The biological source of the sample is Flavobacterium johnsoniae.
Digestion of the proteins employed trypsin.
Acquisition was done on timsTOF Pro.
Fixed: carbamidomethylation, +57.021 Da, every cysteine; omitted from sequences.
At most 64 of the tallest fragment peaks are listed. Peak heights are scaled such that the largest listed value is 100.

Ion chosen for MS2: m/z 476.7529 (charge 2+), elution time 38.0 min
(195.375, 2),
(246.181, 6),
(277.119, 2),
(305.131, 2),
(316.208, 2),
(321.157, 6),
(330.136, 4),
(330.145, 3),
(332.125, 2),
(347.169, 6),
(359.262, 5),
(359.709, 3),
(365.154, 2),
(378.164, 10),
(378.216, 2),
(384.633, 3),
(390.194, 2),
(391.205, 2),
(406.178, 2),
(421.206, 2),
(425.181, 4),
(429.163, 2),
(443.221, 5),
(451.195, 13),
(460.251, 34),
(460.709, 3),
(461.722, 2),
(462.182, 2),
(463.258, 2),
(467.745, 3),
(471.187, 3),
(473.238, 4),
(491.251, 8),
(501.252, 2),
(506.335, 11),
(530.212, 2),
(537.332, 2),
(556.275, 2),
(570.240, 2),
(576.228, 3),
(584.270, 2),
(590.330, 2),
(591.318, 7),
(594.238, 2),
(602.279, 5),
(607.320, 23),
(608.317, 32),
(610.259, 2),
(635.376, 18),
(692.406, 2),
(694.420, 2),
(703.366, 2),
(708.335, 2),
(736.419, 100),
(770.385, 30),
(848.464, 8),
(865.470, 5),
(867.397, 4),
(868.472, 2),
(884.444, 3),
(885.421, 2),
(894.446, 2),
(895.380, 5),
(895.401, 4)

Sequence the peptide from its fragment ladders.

The precursor at m/z 476.7529 with charge 2+ has a neutral mass of 951.491 Da.

The y ladder begins at 19.018 (water plus a proton) and is read from the C-terminus:
y2 246.181: +227.163 = possibly K + V
y3 359.262: +113.081 = L/I
y4 506.335: +147.073 = F
y5 635.376: +129.041 = E
y6 736.419: +101.043 = T
y7 865.470: +129.051 = E
From the last y ion to the intact peptide (MH+): 87.03 = S

These steps get as far as SETEFL{227.163}, leaving the gaps open. Leu and Ile weigh the same, so both are written L.

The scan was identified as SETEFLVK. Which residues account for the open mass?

The gap of 227.163 is VK, calculated 227.163.
Whole peptide: calculated 951.491 Da, measured 951.491.

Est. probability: 0.99
Explained peaks: y2 at 246.18, y3 at 359.26, y4 at 506.34, y5 at 635.38, y6 at 736.42, y7 at 865.47, b5 at 594.24, y6-H2O²⁺ at 359.71, b4-H2O at 429.16, b5-H2O at 576.23, p-H2O²⁺ at 467.75, internal TEF at 378.16, internal TEFL at 491.25